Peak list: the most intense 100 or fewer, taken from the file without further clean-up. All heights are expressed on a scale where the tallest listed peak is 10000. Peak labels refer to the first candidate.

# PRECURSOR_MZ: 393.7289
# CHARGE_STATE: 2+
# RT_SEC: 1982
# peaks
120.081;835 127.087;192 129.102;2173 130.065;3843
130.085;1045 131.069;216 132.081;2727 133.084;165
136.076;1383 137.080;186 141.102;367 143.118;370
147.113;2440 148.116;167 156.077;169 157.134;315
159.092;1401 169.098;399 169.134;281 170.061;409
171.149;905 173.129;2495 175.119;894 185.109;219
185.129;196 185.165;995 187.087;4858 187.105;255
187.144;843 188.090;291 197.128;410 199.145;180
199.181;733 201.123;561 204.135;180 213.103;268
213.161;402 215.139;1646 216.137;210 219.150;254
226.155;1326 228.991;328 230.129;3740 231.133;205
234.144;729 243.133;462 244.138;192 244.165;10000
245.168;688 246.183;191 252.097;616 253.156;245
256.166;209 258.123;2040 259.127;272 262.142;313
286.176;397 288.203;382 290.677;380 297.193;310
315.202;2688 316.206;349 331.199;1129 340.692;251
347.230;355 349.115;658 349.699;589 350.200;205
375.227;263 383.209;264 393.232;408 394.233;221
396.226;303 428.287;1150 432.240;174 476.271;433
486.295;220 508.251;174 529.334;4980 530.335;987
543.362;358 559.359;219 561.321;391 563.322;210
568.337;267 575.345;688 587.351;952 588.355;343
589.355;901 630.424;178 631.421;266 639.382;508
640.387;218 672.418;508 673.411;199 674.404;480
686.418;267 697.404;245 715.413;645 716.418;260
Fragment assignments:
147.11 y1
244.17 y2
315.20 y3
428.29 y4
529.33 y5
715.41 y6
258.12 b2
129.10 y1-H2O
130.09 y1-NH3
226.16 y2-H2O
297.19 y3-H2O
256.17 y5-H2O++
697.40 y6-H2O
349.70 y6-NH3++
230.13 a2
286.18 int TLA
159.09 imm(W)
148.12 y1 M+1
231.13 a2 M+1
245.17 y2 M+1
259.13 b2 M+1
316.21 y3 M+1
350.20 y6-NH3++ M+1
530.34 y5 M+1
716.42 y6 M+1
Call: AWTLAPK
Assignment confidence: 99%
Molecular formula: C38H59N9O9
Monoisotopic mass: 785.4436 Da
Precursor error: -0.4 ppm
Explained intensity: 47%
Cleavages seen: 6 of 6
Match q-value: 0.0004

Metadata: Sample conditions: organism: Metallosphaera javensis and Candidatus Micrarchaeota ARM-1; material: whole cells; treatment: co-culture with symbiont ARM-1. The protease here was trypsin. Acquisition: HCD on Orbitrap Exploris 480.